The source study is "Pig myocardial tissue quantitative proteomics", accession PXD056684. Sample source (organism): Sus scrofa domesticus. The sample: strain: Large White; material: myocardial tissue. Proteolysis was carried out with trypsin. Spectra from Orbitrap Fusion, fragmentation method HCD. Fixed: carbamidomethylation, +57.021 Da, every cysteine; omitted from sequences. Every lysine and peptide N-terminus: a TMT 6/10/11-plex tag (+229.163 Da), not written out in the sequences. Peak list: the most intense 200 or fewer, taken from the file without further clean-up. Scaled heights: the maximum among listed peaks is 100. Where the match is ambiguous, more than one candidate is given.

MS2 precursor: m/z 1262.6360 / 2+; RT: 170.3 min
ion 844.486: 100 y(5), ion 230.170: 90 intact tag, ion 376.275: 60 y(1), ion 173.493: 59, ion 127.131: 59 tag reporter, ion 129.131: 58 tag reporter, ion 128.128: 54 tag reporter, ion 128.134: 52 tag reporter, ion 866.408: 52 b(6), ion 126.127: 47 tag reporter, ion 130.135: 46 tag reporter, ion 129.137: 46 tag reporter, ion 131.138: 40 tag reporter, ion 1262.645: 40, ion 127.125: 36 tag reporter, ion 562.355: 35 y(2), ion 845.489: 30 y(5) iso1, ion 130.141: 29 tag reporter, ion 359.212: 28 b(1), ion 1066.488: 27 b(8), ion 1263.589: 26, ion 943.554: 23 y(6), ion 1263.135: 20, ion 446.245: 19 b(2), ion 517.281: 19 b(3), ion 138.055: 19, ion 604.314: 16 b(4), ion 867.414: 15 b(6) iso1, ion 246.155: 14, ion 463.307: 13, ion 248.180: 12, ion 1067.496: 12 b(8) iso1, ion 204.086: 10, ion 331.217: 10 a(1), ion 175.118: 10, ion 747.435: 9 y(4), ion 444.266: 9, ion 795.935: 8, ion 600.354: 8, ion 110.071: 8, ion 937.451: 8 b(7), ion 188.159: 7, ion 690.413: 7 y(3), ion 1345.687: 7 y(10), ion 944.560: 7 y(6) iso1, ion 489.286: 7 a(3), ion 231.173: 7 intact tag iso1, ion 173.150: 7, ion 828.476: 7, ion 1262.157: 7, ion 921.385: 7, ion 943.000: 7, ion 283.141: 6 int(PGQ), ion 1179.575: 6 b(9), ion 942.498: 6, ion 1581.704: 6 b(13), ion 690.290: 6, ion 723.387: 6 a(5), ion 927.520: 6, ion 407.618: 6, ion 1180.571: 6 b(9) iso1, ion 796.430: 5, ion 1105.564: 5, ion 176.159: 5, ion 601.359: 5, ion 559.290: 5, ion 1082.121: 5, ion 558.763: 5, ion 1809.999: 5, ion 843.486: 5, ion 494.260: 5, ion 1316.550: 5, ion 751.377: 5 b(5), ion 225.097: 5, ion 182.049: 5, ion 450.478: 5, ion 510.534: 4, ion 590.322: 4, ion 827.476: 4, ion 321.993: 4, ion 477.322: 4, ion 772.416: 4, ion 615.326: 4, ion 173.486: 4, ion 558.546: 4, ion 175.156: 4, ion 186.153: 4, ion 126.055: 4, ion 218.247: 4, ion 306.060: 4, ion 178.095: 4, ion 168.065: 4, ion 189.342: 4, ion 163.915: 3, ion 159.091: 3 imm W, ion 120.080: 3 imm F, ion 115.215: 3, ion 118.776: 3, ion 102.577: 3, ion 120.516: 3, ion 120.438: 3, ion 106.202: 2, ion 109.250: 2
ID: ESASFDAEISEADVPGQWK (firm)
Modified residues: only the fixed ones | Formula: C106[13C]8H172N24[15N]2O38 | Theoretical neutral mass: 2523.2535 Da | Explained intensity: 69% | Bond coverage: 15 of 18 | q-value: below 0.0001 | Neutral mass: 2523.257 Da | Order not fixed by the main ion series: S10-D13